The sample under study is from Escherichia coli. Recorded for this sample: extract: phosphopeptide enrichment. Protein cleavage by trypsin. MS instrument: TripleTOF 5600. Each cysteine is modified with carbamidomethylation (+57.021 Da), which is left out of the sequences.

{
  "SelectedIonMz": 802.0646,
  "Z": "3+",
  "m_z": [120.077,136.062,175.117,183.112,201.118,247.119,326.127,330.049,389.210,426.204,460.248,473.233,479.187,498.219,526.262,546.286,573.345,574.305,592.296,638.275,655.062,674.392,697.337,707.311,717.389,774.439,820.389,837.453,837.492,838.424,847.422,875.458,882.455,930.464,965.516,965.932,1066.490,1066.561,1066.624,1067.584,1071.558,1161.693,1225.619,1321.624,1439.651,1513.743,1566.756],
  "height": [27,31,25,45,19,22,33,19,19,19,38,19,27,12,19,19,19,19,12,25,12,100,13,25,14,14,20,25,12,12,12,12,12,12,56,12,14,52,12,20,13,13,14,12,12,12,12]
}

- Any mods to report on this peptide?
  No, nothing to report.

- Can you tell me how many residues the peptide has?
  Length: 21 residues.

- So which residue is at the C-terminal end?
  It is arginine (R).

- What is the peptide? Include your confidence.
  EVDFFSIGTNDLTQYTLAVDR (high, 99%)

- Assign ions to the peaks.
  y6 = 674.39 | y8 = 965.52 | y9 = 1066.56 | y4 = 460.25 | b3-H2O = 326.13 | immonium F = 120.08 | y1 = 175.12 | b5 = 638.28 | b6-H2O = 707.31 | y7 = 837.45 | b7-H2O = 820.39 | a2 = 201.12 | y3 = 389.21 | y5 = 573.35 | b13 = 1439.65 | y14 = 1566.76

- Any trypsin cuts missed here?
  No site was missed.